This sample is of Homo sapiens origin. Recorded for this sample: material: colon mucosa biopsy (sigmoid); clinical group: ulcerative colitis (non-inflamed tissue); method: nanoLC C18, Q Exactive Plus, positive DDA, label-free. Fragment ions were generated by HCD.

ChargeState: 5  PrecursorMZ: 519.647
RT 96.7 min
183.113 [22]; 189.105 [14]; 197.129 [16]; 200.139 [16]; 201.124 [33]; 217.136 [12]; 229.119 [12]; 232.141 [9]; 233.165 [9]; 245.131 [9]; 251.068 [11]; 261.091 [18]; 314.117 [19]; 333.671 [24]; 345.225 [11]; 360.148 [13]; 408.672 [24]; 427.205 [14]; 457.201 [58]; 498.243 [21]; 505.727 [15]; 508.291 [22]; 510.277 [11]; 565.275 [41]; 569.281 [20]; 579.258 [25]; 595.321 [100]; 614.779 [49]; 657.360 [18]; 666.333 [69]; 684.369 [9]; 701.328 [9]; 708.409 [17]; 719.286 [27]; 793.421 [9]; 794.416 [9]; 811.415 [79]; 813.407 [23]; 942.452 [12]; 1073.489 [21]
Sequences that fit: {"SENHHNPPPFAPPVMEFPAAHDR": "firm"}
Modifications: none | Calculated monoisotopic mass: 2593.1921 Da | Bonds covered: 13 of 22 | From protein: Bactericidal permeability-increasing protein (BPI, P17213) | Location: 261-283 | Protein's organism: Homo sapiens
Matched peaks: 197.129 int. PV; 217.136 int. PF-CO; 245.131 int. PF; 261.091 int. ME; 333.671 y6++; 360.148 b6++; 408.672 b7++; 427.205 y3; 457.201 b8++; 498.243 y4; 505.727 b9++; 569.281 y5; 579.258 b10++; 614.779 b11++; 666.333 y6; 719.286 b6; 813.407 y7; 942.452 y8; 1073.489 y9